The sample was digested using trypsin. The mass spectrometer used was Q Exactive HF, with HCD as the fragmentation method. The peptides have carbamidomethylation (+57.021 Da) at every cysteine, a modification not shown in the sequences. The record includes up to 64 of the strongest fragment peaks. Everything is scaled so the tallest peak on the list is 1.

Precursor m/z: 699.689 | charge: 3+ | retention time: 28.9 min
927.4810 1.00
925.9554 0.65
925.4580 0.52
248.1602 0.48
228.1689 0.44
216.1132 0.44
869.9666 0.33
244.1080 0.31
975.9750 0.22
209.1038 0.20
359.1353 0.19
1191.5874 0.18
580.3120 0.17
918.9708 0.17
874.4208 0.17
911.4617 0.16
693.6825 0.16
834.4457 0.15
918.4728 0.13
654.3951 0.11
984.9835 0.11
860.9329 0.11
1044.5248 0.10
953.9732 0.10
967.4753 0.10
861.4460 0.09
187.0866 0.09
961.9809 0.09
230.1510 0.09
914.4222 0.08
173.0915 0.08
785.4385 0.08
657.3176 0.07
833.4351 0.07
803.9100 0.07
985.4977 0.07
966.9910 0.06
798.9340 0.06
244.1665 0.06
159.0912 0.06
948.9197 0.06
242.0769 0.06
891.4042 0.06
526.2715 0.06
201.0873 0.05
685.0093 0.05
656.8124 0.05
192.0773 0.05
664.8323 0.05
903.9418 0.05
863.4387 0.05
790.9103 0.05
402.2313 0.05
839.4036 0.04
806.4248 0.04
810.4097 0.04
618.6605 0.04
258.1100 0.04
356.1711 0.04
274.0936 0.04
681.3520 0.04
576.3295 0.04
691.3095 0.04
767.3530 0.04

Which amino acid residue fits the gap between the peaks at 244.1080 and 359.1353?
Gap 115.0273: aspartate (D), residue mass 115.0269.

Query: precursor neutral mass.
Applying (m/z − 1.00728) × 3 yields 2096.045 Da.

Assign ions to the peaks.
159.0912 W immonium; 216.1132 a2; 230.1510 y2-H2O; 244.1080 b2; 248.1602 y2; 258.1100 internal DAA; 359.1353 b3; 580.3120 y15 3+; 618.6605 y16 3+; 654.3951 y11 2+; 656.8124 b11 2+; 657.3176 b11 2+ isotope; 693.6825 prec-H2O 3+; 785.4385 y7; 798.9340 y13 2+; 810.4097 b14 2+; 834.4457 y14 2+; 860.9329 b15 2+; 861.4460 y15-NH3 2+; 869.9666 y15 2+; 918.4728 y16-H2O 2+; 918.9708 y16-NH3 2+; 925.4580 b16 2+; 925.9554 b16 2+ isotope; 927.4810 y16 2+; 967.4753 b17-NH3 2+; 975.9750 b17 2+

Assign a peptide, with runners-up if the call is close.
GWDAACERPIRPPLTETK
How sure: confident